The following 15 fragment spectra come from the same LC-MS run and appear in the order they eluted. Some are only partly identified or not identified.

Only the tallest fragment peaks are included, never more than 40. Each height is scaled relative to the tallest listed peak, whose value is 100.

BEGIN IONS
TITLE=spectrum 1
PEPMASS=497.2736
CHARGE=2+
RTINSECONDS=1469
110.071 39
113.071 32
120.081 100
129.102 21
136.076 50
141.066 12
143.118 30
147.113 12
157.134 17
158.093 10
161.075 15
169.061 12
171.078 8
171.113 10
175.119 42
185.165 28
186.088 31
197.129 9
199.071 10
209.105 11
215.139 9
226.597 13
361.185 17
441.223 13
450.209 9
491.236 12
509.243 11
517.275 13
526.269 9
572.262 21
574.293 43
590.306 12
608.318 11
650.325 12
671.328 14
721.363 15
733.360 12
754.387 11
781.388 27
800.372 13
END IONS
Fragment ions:
immonium F 120.08
y(1)-NH3 158.09
y(1) 175.12
a(2) 185.17
y(6) 781.39
Possible identities:
  VLTTQFER (prob. 0.90)
Modifications: none
Chemical formula: C44H72N12O14
Precursor mass error: +3.6 ppm
Species: Arabidopsis thaliana

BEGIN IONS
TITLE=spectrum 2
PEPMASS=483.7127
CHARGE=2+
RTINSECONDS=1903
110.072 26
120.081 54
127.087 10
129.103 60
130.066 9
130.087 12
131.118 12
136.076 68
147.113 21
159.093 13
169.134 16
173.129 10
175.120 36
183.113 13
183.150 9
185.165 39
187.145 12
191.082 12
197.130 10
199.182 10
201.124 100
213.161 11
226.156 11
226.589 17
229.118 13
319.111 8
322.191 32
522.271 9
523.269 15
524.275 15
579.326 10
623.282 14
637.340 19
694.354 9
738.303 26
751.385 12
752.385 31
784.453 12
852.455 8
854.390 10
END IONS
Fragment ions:
immonium F 120.08
y(1) 175.12
a(2) 201.12
b(2) 229.12
y(2) 322.19
y(5) 623.28
y(6) 738.30
Possible identities:
  DLDADDFR (prob. 0.95)
Modifications: none
Chemical formula: C40H59N11O17
Precursor mass error: +1.9 ppm

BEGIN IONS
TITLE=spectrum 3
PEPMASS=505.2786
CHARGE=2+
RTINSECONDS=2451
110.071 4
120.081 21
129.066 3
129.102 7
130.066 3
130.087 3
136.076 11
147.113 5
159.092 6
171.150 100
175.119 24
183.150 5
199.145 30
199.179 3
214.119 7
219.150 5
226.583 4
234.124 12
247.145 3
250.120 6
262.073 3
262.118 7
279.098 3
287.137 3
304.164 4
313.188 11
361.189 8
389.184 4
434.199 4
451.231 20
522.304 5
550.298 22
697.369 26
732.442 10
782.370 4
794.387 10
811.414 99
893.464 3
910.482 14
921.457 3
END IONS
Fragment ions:
immonium F 120.08
a(2) 171.15
y(1) 175.12
b(2) 199.15
VN internal 214.12
FV-CO internal 219.15
NF-CO internal 234.12
FV internal 247.15
NF internal 262.12
y(2)-NH3 287.14
y(2) 304.16
b(3) 313.19
VNF internal 361.19
y(3) 451.23
y(4) 550.30
y(5) 697.37
y(6)-NH3 794.39
y(6) 811.41
y(7) 910.48
Possible identities:
  VVNFVFER (prob. 0.99)
Modifications: none
Chemical formula: C48H72N12O12
Precursor mass error: +3.3 ppm

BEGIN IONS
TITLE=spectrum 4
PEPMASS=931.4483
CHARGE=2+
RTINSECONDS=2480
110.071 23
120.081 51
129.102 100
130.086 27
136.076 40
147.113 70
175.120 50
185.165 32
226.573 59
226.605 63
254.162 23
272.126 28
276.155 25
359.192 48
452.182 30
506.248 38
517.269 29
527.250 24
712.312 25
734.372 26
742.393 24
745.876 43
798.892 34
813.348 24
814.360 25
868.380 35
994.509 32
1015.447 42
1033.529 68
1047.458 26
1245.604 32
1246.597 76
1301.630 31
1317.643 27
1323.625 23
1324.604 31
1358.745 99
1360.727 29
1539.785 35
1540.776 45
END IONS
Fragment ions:
immonium H 110.07
immonium F 120.08
y(1)-H2O 129.10
y(1)-NH3 130.09
y(1) 147.11
y(2) 276.16
y(4) 506.25
b(8) 868.38
y(8) 994.51
b(9) 1015.45
y(11) 1323.63
Possible identities:
  SSLNHDDVFILDTEEK (prob. 0.90)
Modifications: none
Chemical formula: C80H124N20O31
Precursor mass error: +4.2 ppm

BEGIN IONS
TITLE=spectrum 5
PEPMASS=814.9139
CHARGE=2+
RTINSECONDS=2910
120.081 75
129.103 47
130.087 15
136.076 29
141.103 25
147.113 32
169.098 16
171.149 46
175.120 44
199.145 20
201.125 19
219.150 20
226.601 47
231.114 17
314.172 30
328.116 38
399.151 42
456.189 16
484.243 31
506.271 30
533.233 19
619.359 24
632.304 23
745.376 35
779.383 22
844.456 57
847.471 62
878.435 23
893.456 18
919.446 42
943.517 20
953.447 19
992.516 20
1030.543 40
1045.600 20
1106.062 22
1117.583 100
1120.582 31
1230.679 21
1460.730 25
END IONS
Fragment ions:
a(2) 141.10
b(2) 169.10
y(1) 175.12
PDD internal 328.12
b(4) 399.15
y(4) 533.23
y(5) 632.30
y(6) 745.38
y(14)^2 779.38
y(7) 844.46
y(8) 943.52
y(9) 1030.54
y(10) 1117.58
y(11) 1230.68
y(13) 1460.73
Possible identities:
  APDDISSVVLVENDR (prob. 0.99)
Modifications: none
Chemical formula: C68H113N19O27
Precursor mass error: +4.9 ppm

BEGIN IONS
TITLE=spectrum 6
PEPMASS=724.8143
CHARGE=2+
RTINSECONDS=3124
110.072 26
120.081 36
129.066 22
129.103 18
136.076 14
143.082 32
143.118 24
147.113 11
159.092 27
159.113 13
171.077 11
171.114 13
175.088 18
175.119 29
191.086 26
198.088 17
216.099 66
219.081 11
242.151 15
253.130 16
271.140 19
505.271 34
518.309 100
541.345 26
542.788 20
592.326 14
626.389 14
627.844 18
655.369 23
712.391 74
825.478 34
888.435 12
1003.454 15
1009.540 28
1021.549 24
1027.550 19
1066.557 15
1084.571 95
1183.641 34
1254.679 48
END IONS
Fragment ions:
immonium F 120.08
y(1)-H2O 129.10
immonium Y 136.08
y(1) 147.11
immonium W 159.09
y(7) 888.44
y(8) 1003.45
Possible identities:
  SGDWDFAC[Carbamidomethyl]SIYK (prob. 0.90)
Modifications: carbamidomethylation on C8
Chemical formula: C65H89N15O21S
Precursor mass error: +4.3 ppm

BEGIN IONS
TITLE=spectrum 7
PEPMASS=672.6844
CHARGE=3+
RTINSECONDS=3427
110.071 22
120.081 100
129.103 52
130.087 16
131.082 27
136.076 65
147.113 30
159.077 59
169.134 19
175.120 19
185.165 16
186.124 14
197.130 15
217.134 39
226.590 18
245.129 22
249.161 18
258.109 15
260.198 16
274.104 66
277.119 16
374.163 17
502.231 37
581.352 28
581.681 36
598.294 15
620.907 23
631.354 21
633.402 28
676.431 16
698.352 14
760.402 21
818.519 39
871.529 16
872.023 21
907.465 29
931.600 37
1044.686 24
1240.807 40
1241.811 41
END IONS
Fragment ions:
immonium H 110.07
immonium F 120.08
y(1)-H2O 129.10
y(1)-NH3 130.09
y(1) 147.11
y(2)-H2O 186.12
y(6) 598.29
y(13)-H2O^2 698.35
Possible identities:
  KLDVFTETIEELGEHAGK (prob. 0.60)
  VPVLETPEGSVFESNAIAR selected as M+1 (prob. 0.05)
Another sequence also explains some of the peaks.
Probably co-isolated: TGDPFEQPVIIGKPYILK/3 at m/z 672.38, with b(2) 159.08, y(2) 260.20, b(3) 274.10, y(5) 633.40, y(7) 818.52, y(8) 931.60, y(9) 1044.69, y(11) 1240.81

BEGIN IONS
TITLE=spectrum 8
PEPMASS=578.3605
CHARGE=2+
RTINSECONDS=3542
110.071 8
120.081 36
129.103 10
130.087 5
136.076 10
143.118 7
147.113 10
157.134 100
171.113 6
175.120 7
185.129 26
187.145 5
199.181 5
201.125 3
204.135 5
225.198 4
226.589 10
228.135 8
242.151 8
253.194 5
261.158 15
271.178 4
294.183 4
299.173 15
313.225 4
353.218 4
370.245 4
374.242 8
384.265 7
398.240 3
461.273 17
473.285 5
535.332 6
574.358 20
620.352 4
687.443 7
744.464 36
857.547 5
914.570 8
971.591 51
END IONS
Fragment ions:
y(1)-H2O 129.10
y(1)-NH3 130.09
LG-CO internal 143.12
y(1) 147.11
a(2) 157.13
LG internal 171.11
b(2) 185.13
LS internal 201.13
y(2) 204.14
LGG internal 228.14
b(3) 242.15
y(3) 261.16
a(4) 271.18
b(4) 299.17
y(4) 374.24
y(5) 461.27
y(6) 574.36
y(7) 687.44
y(8) 744.46
y(9) 857.55
y(10) 914.57
y(11) 971.59
Possible identities:
  ALGGLGILSLGGK (prob. 0.99)
Modifications: none
Chemical formula: C52H94N14O15
Precursor mass error: +3.6 ppm

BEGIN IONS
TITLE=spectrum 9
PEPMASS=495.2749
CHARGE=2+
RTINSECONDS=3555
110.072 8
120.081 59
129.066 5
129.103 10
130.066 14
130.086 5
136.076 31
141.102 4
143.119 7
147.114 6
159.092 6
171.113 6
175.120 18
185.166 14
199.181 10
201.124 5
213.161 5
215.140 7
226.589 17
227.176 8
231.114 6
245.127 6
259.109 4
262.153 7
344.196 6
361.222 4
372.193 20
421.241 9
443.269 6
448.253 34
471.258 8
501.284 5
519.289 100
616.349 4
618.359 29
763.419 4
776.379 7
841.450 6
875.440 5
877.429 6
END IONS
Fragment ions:
immonium F 120.08
VA-CO internal 143.12
VA internal 171.11
y(1) 175.12
LV-CO internal 185.17
LV internal 213.16
a(2) 231.11
y(2)-NH3 245.13
b(2) 259.11
y(2) 262.15
a(3) 344.20
y(3) 361.22
b(3) 372.19
a(4) 443.27
y(4) 448.25
b(4) 471.26
y(5)-H2O 501.28
y(5) 519.29
y(6) 618.36
Possible identities:
  [Gln->pyro-Glu]-QFLVASVSR (prob. 0.99)
Modifications: cyclisation to pyroglutamate on the N-terminus
Chemical formula: C45H72N12O13
Precursor mass error: +1.1 ppm

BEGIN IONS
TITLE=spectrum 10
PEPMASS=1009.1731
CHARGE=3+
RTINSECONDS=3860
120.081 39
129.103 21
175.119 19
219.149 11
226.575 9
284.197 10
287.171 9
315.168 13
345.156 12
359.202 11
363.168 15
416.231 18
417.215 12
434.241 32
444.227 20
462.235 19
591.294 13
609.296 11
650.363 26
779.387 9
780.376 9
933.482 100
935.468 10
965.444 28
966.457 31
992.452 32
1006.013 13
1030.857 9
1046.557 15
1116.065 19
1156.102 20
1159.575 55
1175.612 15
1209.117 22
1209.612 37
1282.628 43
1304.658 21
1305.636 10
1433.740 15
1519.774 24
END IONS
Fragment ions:
immonium F 120.08
y(1) 175.12
GTGV internal 315.17
b(4)-H2O 345.16
b(4) 363.17
a(5) 434.24
b(5)-H2O 444.23
b(5) 462.24
b(6)-H2O 591.29
b(6) 609.30
y(5) 650.36
y(8) 933.48
y(18)^2 1006.01
y(9) 1046.56
y(20)^2 1116.07
y(21)^2 1159.58
y(10) 1175.61
y(22)^2 1209.12
y(22)^2 13C 1209.61
y(23)^2 1282.63
y(11) 1304.66
y(13) 1519.77
Possible identities:
  FGTGVFVSGYSASFVSKEEIPADQYALR (prob. 0.90)
Modifications: none
Chemical formula: C139H205N33O43
Precursor mass error: +3.5 ppm

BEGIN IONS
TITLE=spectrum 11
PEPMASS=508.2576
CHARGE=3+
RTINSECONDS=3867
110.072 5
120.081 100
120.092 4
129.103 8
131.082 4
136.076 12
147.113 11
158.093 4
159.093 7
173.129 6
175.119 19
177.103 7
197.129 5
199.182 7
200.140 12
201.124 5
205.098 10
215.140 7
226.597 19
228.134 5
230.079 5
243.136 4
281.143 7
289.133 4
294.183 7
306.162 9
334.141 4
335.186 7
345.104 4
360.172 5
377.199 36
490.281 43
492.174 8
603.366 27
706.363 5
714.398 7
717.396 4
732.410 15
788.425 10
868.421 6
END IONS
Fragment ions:
immonium F 120.08
y(1)-NH3 158.09
SL-CO internal 173.13
y(1) 175.12
SL internal 201.12
LE-CO internal 215.14
DN internal 230.08
LE internal 243.14
y(2)-NH3 289.13
y(2) 306.16
DND internal 345.10
y(3)-NH3 360.17
y(3) 377.20
y(4) 490.28
b(4) 492.17
y(5) 603.37
y(6)-H2O 714.40
y(6) 732.41
Possible identities:
  FDNDVSLEIIAMR (prob. 0.99)
Modifications: none
Chemical formula: C66H107N17O22S
Precursor mass error: +0.8 ppm

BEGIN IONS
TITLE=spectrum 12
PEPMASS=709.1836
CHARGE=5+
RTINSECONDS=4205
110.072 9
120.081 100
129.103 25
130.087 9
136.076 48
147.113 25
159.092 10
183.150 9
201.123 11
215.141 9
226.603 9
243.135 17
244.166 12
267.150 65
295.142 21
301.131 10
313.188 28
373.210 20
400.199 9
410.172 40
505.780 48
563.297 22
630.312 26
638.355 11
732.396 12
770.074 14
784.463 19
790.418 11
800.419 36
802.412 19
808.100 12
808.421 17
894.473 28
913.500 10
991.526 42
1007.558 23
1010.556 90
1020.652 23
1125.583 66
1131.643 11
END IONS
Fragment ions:
immonium H 110.07
immonium F 120.08
y(1)-H2O 129.10
y(1)-NH3 130.09
y(1) 147.11
y(19)^3 770.07
b(8) 894.47
b(9) 1007.56
Possible identities:
  SNIHTLLDLLNNSQEDLIKIEHFHVEDVKK (prob. 0.60)

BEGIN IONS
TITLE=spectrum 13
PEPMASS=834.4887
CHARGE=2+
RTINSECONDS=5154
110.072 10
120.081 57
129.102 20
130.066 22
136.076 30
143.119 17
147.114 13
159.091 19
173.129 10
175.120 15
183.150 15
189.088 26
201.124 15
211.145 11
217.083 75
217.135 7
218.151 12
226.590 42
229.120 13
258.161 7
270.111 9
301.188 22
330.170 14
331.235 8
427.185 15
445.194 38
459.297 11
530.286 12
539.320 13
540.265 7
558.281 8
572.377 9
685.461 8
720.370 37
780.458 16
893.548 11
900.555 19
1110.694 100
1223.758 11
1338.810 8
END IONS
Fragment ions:
y(1)-H2O 129.10
y(1) 147.11
LP-CO internal 183.15
a(2) 189.09
y(2)-NH3 201.12
LP internal 211.15
b(2) 217.08
y(2) 218.15
LD internal 229.12
b(3) 330.17
y(3) 331.24
b(4)-H2O 427.19
b(4) 445.19
y(4) 459.30
a(5) 530.29
PISQL internal 539.32
b(5)-H2O 540.27
b(5) 558.28
y(5) 572.38
y(6) 685.46
y(8) 900.56
y(10) 1110.69
y(11) 1223.76
y(12) 1338.81
Possible identities:
  SELDLPISQLLQIAK (prob. 0.99)
Modifications: none
Chemical formula: C75H130N18O24
Precursor mass error: +7.4 ppm

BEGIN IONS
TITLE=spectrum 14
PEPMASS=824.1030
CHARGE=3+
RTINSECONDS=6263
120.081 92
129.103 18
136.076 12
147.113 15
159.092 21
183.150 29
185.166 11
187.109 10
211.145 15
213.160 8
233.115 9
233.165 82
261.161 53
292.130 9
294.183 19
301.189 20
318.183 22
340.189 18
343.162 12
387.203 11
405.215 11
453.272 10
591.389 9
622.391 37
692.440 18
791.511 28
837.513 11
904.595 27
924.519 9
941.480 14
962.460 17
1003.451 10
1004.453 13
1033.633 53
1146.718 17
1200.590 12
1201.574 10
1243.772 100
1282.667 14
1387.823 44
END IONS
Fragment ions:
y(1)-H2O 129.10
y(1) 147.11
b(7)-NH3^2 405.22
b(8) 941.48
y(8) 962.46
b(11) 1282.67
Possible identities:
  RLENLAEDLLDLLC[Carbamidomethyl]ENLGLEK (prob. 0.60)

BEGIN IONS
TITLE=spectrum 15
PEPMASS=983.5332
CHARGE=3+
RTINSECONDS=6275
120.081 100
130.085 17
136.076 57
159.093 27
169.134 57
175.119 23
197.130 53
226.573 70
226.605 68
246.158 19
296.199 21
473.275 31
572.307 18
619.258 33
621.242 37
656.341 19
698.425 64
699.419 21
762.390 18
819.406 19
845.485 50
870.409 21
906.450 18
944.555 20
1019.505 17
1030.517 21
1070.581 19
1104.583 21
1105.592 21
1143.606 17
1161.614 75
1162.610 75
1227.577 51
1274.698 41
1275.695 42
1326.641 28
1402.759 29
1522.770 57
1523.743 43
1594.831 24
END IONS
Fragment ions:
immonium F 120.08
y(1)-NH3 130.09
immonium Y 136.08
immonium W 159.09
PVV internal 296.20
y(5) 656.34
y(6) 819.41
y(7) 906.45
b(9) 1030.52
b(10) 1143.61
y(10) 1227.58
y(11) 1326.64
y(13) 1522.77
Possible identities:
  VSENWISTILLVAPVVGTYSYAQYFK (prob. 0.90)
Modifications: none
Chemical formula: C141H210N30O39
Precursor mass error: +13.8 ppm
Species: Arabidopsis thaliana

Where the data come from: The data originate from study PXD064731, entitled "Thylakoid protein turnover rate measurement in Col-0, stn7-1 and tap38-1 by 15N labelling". Sampled organism(s): Arabidopsis thaliana. Sample details: strain: Col-0; genotype: wild type; treatment: 15N metabolic labelling. Proteolytic enzyme: trypsin. Spectra from Orbitrap Exploris 240, fragmentation method HCD.